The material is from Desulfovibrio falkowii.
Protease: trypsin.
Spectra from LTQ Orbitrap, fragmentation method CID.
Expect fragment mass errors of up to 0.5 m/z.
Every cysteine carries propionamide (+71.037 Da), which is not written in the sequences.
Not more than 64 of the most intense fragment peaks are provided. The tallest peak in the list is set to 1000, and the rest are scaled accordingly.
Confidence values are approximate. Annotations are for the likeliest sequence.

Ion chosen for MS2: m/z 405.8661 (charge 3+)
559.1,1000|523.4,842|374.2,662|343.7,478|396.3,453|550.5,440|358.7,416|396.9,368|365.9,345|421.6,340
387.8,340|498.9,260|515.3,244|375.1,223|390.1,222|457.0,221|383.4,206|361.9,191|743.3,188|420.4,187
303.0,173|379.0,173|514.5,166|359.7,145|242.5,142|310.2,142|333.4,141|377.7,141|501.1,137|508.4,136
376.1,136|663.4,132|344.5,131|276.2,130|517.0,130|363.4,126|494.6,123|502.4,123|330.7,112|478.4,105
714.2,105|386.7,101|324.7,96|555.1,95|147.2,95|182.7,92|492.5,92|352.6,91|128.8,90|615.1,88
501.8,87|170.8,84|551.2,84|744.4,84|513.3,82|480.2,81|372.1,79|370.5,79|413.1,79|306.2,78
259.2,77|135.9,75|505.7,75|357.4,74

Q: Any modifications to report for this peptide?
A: The answer is no.

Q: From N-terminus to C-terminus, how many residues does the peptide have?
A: It has 11 residues.

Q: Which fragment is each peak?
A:
135.9,Y immonium
276.2,b6(2+)
303.0,y2
333.4,y5(2+)
374.2,y3
375.1,y3+i
421.6,b8(2+)
494.6,y8(2+)
502.4,y4
523.4,y9(2+)
551.2,b6
559.1,y10(2+)
714.2,b7

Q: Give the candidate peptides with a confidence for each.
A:
1. VAGHADYQAQR - firm, 99%

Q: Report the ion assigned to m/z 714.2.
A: For m/z 714.2, the assignment is b7: the first 7 residues (VAGHADY), charge 1+.

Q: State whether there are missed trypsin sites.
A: Missed cleavages: none.

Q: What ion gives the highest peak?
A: m/z 559.1 = y10(2+); the last 10 residues (AGHADYQAQR), charge 2+.

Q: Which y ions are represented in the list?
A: y2, y3, y4, y5, y8, y9 and y10.